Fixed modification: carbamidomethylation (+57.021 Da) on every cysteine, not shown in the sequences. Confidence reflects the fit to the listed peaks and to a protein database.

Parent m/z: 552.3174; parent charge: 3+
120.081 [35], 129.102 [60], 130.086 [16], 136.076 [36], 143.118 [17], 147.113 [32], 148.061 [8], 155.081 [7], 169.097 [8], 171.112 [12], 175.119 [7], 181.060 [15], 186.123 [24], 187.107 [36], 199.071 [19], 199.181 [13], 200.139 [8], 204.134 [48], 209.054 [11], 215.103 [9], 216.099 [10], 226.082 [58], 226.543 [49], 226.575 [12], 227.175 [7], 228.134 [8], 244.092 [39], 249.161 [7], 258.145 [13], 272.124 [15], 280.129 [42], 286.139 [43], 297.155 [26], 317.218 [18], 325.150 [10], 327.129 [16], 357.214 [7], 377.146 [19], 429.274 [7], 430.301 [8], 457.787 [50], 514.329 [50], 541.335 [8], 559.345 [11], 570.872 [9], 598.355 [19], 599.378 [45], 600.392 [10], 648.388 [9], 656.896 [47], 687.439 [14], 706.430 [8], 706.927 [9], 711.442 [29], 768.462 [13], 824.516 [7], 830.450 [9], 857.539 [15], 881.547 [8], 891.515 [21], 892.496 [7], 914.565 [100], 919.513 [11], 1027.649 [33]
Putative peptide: ENVDGLIGGLKEILGK
Chance of being right: 0.99
Molecular formula: C73H127N19O24
Mass error: +0.1 ppm
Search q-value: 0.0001
Species: Fervidobacterium pennivorans
Observed mass: 1653.930 Da
Residues whose order the peaks leave open: E1-N2, G9-L10
Assignments: 147.113 is y1, 204.134 is y2, 317.218 is y3, 430.301 is y4, 559.345 is y5, 687.439 is y6, 857.539 is y8, 429.274 is y8(2+), 914.565 is y9, 457.787 is y9(2+), 1027.649 is y10, 514.329 is y10(2+), 570.872 is y11(2+), 599.378 is y12(2+), 656.896 is y13(2+), 706.430 is y14(2+), 244.092 is b2, 129.102 is y1-H2O, 130.086 is y1-NH3, 186.123 is y2-H2O, 187.107 is y2-NH3, 541.335 is y5-H2O, 648.388 is y13-NH3(2+), 226.082 is b2-H2O, 325.150 is b3-H2O, 216.099 is a2, 143.118 is internal GL-CO, 171.112 is internal GL, 199.181 is internal LI-CO, 215.103 is internal VD, 227.175 is internal LI, 228.134 is internal IGG, 258.145 is internal KE, 272.124 is internal VDG, 286.139 is internal DGL, 706.927 is y14(2+) iso1

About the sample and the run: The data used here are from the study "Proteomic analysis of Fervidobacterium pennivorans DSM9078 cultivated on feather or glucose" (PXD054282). The material is from Fervidobacterium pennivorans DSM 9078. Cleaved with trypsin. Data were collected on Orbitrap Exploris 480.